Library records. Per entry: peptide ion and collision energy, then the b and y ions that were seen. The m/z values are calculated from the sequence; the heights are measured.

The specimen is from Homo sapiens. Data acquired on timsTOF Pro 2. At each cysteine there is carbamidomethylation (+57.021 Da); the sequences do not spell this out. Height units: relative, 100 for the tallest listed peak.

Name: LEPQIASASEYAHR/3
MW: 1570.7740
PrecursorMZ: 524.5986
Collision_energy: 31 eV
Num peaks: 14
243.134 86 b2
312.178 54 y2
383.215 73 y3
460.715 100 y8++
496.233 63 y9++
546.278 49 y4
616.805 65 y11++
665.331 65 y12++
675.321 56 y5
762.353 35 y6
833.390 69 y7
920.422 62 y8
991.459 31 y9
1104.543 40 y10

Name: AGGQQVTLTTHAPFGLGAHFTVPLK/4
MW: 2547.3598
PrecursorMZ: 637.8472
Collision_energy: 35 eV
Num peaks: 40
314.146 45 b4
357.250 100 y3
421.250 65 y7++
442.204 24 b5
456.318 50 y4
456.769 68 y8++
485.279 45 y9++
541.273 34 b6
541.821 60 y10++
547.783 58 b11++
557.366 44 y5
570.332 51 y11++
583.302 67 b12++
642.321 42 b7
643.866 39 y12++
692.393 54 y13++
704.434 35 y6
705.362 14 b14++
727.911 59 y14++
755.405 50 b8
796.441 91 y15++
818.926 62 b17++
841.493 86 y7
846.965 62 y16++
854.444 40 b18++
856.452 23 b9
897.489 69 y17++
912.530 44 y8
954.031 40 y18++
969.552 63 y9
996.508 39 b20++
1004.554 95 y19++
1054.089 27 y20++
1082.636 50 y10
1094.559 62 b11
1118.118 50 y21++
1139.657 35 y11
1286.726 25 y12
1383.778 38 y13
1454.815 31 y14

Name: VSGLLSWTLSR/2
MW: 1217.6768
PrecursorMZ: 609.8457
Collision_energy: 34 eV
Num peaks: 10
357.213 51 b4
476.283 42 y4
557.329 78 b6
662.362 100 y5
749.394 83 y6
844.456 29 b8
862.478 46 y7
975.562 58 y8
1032.584 64 y9
1119.616 18 y10

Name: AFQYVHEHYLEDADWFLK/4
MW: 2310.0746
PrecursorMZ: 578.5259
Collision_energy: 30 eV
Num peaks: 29
260.197 77 y2
347.171 71 b3
407.265 67 y3
447.721 6 y7++
506.735 69 b8++
510.235 64 b4
568.785 42 y9++
588.267 67 b9++
593.345 71 y4
609.303 41 b5
644.809 60 b10++
650.316 20 y10++
708.372 62 y5
709.330 56 b11++
718.846 52 y11++
746.362 33 b6
766.844 56 b12++
779.409 43 y6
851.897 92 y13++
859.876 63 b14++
875.405 29 b7
894.436 57 y7
901.431 49 y14++
982.963 100 y15++
1012.464 16 b8
1023.478 37 y8
1136.562 6 y9
1175.527 21 b9
1299.626 40 y10

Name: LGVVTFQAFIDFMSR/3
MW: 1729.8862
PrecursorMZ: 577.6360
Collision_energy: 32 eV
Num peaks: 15
270.181 11 b3
369.250 12 b4
393.191 11 y3
470.297 17 b5
540.260 51 y4
617.366 11 b6
655.287 100 y5
745.424 21 b7
768.371 32 y6
816.461 12 b8
915.439 18 y7
963.530 5 b9
986.476 21 y8
1114.535 5 y9
1261.603 8 y10

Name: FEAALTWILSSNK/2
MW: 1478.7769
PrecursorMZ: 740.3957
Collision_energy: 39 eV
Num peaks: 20
261.156 30 y2
277.118 30 b2
348.155 36 b3
348.188 47 y3
419.193 29 b4
435.220 61 y4
532.277 25 b5
548.304 33 y5
633.324 37 b6
661.388 51 y6
819.404 50 b7
847.467 41 y7
932.488 23 b8
948.515 100 y8
1045.572 28 b9
1061.599 54 y9
1132.604 34 b10
1132.636 59 y10
1203.673 30 y11
1332.716 18 y12

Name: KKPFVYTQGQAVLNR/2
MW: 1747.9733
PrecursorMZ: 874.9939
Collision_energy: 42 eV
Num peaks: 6
600.387 59 b5
757.432 43 y7
885.490 100 y8
1049.578 11 b9
1149.601 58 y10
1492.791 55 y13

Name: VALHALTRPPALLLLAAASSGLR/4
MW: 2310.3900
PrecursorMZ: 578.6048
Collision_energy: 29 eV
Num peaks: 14
432.257 49 y4
519.289 36 y5
564.338 100 b11++
590.326 35 y6
620.880 64 b12++
661.363 54 y7
677.422 66 b13++
732.400 34 y8
733.964 61 b14++
790.506 55 b15++
826.025 43 b16++
845.484 46 y9
862.526 40 b8
958.568 26 y10

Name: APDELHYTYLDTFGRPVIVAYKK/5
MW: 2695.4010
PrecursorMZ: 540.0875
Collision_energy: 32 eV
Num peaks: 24
361.234 34 y6++
413.167 37 b4
438.271 48 y3
464.214 58 b8++
509.308 54 y4
526.251 45 b5
565.856 62 y10++
608.377 21 y5
639.390 48 y11++
659.801 36 b11++
663.310 39 b6
689.914 47 y12++
721.461 24 y6
747.427 74 y13++
803.969 100 y14++
812.370 5 b14++
885.501 60 y15++
890.420 41 b15++
917.582 33 y8
927.421 45 b8
938.947 60 b16++
1130.704 11 y10
1207.149 5 y20++
1318.595 34 b11